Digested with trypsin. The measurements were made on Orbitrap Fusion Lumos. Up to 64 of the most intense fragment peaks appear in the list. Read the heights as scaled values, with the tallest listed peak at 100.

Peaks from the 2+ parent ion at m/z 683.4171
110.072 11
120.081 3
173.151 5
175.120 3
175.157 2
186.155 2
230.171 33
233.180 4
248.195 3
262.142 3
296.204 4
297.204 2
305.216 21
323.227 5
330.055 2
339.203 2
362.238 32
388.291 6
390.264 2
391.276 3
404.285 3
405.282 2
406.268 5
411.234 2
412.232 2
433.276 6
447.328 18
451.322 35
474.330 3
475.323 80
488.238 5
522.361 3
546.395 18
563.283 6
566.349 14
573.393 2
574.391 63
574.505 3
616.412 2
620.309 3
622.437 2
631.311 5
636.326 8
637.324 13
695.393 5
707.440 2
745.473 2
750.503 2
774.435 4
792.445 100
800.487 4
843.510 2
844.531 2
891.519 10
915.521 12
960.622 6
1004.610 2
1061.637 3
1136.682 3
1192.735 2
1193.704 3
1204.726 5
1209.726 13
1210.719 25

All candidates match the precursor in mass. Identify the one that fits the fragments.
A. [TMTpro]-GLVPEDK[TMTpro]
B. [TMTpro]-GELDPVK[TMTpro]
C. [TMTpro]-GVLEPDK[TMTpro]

A, that is, [TMTpro]-GLVPEDK[TMTpro].

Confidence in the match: 0.99
Peak identities: 451.322 y1; 566.349 y2; 695.393 y3; 792.445 y4; 891.519 y5; 362.238 b1; 475.323 b2; 574.391 b3; 800.487 b5; 915.521 b6; 774.435 y4-H2O; 447.328 a2; 546.395 a3; 305.216 tag ion